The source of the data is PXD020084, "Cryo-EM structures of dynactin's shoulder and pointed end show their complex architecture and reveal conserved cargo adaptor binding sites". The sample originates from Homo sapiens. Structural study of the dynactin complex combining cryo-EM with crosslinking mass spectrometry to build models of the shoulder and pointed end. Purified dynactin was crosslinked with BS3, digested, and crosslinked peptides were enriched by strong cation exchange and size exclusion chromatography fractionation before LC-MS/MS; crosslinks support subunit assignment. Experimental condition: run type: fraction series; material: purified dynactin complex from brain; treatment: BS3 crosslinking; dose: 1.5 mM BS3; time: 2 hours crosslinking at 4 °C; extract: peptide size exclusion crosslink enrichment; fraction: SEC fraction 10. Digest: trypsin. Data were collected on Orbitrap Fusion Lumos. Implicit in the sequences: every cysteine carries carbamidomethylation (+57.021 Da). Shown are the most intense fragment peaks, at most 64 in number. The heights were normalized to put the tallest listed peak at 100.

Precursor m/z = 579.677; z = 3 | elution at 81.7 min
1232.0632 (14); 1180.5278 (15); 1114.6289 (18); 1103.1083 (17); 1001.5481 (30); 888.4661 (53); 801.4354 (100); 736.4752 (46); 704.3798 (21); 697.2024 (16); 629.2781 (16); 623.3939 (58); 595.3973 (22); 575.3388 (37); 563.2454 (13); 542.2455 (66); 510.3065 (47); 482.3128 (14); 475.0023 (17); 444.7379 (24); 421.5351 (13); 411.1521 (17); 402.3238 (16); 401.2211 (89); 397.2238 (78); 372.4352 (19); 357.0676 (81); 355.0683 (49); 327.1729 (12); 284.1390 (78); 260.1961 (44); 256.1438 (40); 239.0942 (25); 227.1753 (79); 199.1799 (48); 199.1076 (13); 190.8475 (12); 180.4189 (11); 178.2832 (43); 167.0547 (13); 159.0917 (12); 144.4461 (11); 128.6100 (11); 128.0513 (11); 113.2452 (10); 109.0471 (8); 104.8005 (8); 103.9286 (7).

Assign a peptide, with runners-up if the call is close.
ILIPWLLSPESLDIK (almost certain, 99%)

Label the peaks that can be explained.
159.0917 → immonium W
199.1799 → a2
227.1753 → b2
256.1438 → int(PW-CO)
260.1961 → y2
284.1390 → int(PW)
397.2238 → int(IPW)
401.2211 → y7^2+
444.7379 → y8^2+
510.3065 → int(LIPW)
542.2455 → int(PESLD)
575.3388 → y5
595.3973 → a5
623.3939 → b5
704.3798 → y6
736.4752 → b6
801.4354 → y7
888.4661 → y8
1001.5481 → y9
1114.6289 → y10

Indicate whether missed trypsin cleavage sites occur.
None.

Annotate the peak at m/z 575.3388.
m/z 575.3388 represents y5, namely the last 5 residues (SLDIK), charge 1+.

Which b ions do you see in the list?
b2, b5 and b6.